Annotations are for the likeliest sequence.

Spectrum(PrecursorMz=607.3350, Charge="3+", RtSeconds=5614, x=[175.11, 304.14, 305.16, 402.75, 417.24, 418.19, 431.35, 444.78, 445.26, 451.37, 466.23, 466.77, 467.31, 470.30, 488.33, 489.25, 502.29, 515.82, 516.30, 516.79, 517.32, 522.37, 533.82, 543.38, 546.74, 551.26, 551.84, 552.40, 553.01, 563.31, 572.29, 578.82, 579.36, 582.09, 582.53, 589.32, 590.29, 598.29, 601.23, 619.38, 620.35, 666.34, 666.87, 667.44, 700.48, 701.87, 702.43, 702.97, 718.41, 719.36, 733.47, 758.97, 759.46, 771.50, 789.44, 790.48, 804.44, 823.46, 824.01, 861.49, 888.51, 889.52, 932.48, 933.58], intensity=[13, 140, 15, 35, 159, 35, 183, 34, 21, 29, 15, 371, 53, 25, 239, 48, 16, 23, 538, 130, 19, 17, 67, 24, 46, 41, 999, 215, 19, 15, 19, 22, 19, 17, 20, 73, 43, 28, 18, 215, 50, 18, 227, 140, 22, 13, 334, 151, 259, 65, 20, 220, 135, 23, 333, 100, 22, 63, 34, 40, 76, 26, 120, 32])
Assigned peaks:
m/z 304.14: y(2) +ER
m/z 417.24: y(3) +L
m/z 488.33: y(4) +A
m/z 619.38: y(5) +M
m/z 718.41: y(6) +V
m/z 789.44: y(7) +A
m/z 888.51: y(8) +V
m/z 444.78: y(8)(2+)
m/z 733.47: b(4)
m/z 804.44: b(5) +A
m/z 861.49: b(6) +G
m/z 431.35: b(6)(2+)
m/z 932.48: b(7) +A
m/z 466.77: b(7)(2+)
m/z 516.30: b(8)(2+) +V
m/z 551.84: b(9)(2+) +A
m/z 758.97: b(13)(2+)
m/z 823.46: b(14)(2+) +E
m/z 470.30: y(4)-18
m/z 700.48: y(6)-18
m/z 620.35: y(5) iso1
m/z 719.36: y(6) iso1
m/z 790.48: y(7) iso1
m/z 889.52: y(8) iso1
m/z 933.58: b(7) iso1
Peptide: (+304.21)-IAEDAGAVAVMALER
Confidence: secure
Monoisotopic mass: 1818.9834 Da
Mass error: -0.1 ppm
Intensity explained: 66%
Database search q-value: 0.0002
Protein match: Pyridoxal 5'-phosphate synthase subunit PdxS (pdxS, A0ABY3WQT4)
Species: Streptomyces formicae
Order not shown by the fragments: I1-D4

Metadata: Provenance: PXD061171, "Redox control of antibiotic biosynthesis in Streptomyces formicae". Sampled organism(s): Streptomyces formicae. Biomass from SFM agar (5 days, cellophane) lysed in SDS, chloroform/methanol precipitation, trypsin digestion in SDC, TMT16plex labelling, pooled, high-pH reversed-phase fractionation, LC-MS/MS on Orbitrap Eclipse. Sample details: material: whole-cell biomass; medium: SFM agar; time: 5 days growth. Proteins were proteolysed with trypsin. Spectra were acquired by CID fragmentation; the instrument was Orbitrap Eclipse. Fragment masses are of low resolution, good to about 0.5 m/z.